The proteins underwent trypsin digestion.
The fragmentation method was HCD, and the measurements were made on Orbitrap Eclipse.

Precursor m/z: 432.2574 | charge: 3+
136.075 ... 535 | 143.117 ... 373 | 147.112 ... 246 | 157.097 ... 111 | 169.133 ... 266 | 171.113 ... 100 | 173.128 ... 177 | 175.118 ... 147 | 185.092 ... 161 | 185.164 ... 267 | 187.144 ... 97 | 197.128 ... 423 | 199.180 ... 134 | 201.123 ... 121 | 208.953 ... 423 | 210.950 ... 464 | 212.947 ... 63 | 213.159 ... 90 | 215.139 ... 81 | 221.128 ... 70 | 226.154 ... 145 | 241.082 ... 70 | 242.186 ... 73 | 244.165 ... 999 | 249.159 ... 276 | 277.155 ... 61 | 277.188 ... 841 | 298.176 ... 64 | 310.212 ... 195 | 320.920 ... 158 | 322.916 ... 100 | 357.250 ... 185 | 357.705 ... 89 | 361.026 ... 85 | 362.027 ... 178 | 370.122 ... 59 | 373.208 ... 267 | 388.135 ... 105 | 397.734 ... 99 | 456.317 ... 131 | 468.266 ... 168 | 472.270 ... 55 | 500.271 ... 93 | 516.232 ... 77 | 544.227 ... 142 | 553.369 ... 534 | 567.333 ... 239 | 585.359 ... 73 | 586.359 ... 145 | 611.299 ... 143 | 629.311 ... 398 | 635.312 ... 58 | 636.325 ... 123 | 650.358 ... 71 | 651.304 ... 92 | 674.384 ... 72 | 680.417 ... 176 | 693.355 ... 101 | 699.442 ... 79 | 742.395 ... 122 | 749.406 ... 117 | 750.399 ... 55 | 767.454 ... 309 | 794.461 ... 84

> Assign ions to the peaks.
147.112 is y1, 244.165 is y2, 357.250 is y3, 456.317 is y4, 553.369 is y5, 277.188 is y5(2+), 242.186 is b2, 500.271 is b4, 629.311 is b5, 742.395 is b6, 226.154 is y2-H2O, 611.299 is b5-H2O, 310.212 is int(LPV), 370.122 is int(EEE-H2O), 388.135 is int(EEE), 516.232 is int(KEEE)

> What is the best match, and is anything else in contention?
1. LKEEELPVIPK [near certain, 99%]

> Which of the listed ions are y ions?
y1, y2, y3, y4 and y5.

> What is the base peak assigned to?
m/z 244.165 is identified as y2, representing the last 2 residues (PK), charge 1+.

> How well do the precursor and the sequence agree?
The computed m/z is 432.2587; the error is therefore -3.1 ppm.

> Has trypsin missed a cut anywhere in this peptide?
The peptide has 1, after K2.